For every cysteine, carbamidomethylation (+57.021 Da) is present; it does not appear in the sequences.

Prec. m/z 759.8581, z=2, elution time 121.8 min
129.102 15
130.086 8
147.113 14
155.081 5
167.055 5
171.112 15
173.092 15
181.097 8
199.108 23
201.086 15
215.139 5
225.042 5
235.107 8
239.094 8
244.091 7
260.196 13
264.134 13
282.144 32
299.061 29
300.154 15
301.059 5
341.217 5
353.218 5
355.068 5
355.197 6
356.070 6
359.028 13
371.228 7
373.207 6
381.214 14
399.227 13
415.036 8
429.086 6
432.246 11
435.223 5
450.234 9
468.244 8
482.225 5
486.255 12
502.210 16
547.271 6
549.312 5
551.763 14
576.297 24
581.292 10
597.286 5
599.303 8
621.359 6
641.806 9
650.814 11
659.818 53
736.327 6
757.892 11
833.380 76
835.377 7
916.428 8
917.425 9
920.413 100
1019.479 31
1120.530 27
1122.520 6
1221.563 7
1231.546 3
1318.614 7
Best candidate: AEPTTVSPCPSSSAK, near certain, 99%
Formula: C62H103N17O25S
Calculated mass: 1517.7032 Da
Intensity explained: 62%
Cleavages seen: 8 of 14
Protein: Tyrosine-protein kinase Yes (YES1, P07947)
Location: 34-48
Neutral mass: 1517.702 Da
Order not shown by the fragments: A1-E2, P3-T4, P10-A14
Peak identities: 129.102 is y1-H2O | 130.086 is y1-NH3 | 147.113 is y1 | 171.112 is PT-CO internal | 173.092 is a2 | 181.097 is PT-H2O internal | 199.108 is PT internal | 201.086 is b2 | 282.144 is PTT-H2O internal | 300.154 is PTT internal | 482.225 is b5-H2O | 486.255 is PTTVS internal | 551.763 is y11-H2O 2+ | 576.297 is y6 | 581.292 is b6-H2O | 599.303 is b6 | 650.814 is y13-H2O 2+ | 659.818 is y13 2+ | 736.327 is y7 | 833.380 is y8 | 920.413 is y9 | 1019.479 is y10 | 1120.530 is y11

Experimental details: The sample was sourced from Homo sapiens. Sample conditions: extract: multidrug inhibitor bead kinase enrichment; method: 2 m monolithic silica-C18 column, Q Exactive. The spectra were recorded with HCD fragmentation.